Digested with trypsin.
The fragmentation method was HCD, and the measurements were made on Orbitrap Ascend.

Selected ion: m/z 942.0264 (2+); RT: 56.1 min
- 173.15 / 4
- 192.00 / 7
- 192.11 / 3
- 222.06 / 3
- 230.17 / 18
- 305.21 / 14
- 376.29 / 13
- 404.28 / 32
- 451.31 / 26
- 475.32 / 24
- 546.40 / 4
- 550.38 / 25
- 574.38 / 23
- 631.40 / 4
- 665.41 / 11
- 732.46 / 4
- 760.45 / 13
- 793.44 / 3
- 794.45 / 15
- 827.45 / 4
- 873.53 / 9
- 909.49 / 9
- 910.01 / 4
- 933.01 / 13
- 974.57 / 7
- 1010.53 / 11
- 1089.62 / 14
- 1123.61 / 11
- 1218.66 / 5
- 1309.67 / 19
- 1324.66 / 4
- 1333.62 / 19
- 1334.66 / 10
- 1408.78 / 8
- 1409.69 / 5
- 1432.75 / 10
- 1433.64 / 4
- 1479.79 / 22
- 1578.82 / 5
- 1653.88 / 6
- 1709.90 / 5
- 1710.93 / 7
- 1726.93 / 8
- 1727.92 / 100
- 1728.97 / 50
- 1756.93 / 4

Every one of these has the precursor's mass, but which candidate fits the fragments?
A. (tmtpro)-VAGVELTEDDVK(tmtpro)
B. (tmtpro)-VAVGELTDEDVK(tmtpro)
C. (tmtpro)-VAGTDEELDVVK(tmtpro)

Final answer: B, (tmtpro)-VAVGELTDEDVK(tmtpro). Matched b and y ions by option: 15 for A, 18 for B and 7 for C.

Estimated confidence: almost certain
Annotated peaks:
376.29,a1+
404.28,b1+
451.31,y1+
475.32,b2+
546.40,a3+
550.38,y2+
574.38,b3+
631.40,b4+
665.41,y3+
760.45,b5+
794.45,y4+
873.53,b6+
909.49,y5+
933.01,precursor-H2O++
974.57,b7+
1010.53,y6+
1089.62,b8+
1123.61,y7+
1218.66,b9+
1309.67,y9+
1432.75,b11+
1479.79,y11+